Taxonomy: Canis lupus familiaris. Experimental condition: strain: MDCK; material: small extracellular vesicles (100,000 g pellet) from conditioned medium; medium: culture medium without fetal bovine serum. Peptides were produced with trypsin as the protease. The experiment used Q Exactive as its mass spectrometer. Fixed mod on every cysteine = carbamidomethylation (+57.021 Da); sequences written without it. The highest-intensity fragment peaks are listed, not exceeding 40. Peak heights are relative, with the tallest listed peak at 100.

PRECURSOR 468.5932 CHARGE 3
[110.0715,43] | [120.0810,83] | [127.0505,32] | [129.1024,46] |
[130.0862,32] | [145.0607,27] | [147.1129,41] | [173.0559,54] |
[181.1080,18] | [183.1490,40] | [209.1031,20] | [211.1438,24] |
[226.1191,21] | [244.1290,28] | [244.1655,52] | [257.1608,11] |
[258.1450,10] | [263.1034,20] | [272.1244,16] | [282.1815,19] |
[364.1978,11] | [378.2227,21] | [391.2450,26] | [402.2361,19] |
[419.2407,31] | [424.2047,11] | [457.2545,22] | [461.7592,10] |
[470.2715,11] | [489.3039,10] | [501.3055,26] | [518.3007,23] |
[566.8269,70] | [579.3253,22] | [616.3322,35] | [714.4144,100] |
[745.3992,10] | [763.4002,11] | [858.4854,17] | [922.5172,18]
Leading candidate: DGVPLAHPQTLQK (almost certain, 99%)
Mods: none
Molecular formula: C62H102N18O19
Calculated monoisotopic mass: 1402.7569 Da
Precursor error: +0.6 ppm
Intensity explained: 64%
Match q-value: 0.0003
Protein: tryptase (PRSS22, A0A8C0M273)
Protein positions: 185-197
Residues the ladder does not order: D1-G2, A6-H7, P8-Q9, T10-Q12
Explained peaks:
y1	147.1129
y4	489.3039
y6	714.4144
y8	922.5172
y8²⁺	461.7592
y9²⁺	518.3007
y10²⁺	566.8269
y10³⁺	378.2227
b2	173.0559
b3	272.1244
y1-H2O	129.1024
y1-NH3	130.0862
y2-H2O	257.1608
y2-NH3	258.1450
a2	145.0607
a3	244.1290
internal AH-CO	181.1080
internal PL-CO	183.1490
internal AH	209.1031
internal PL	211.1438
internal PQ	226.1191
internal PLA	282.1815
internal PLAH	419.2407
immonium H	110.0715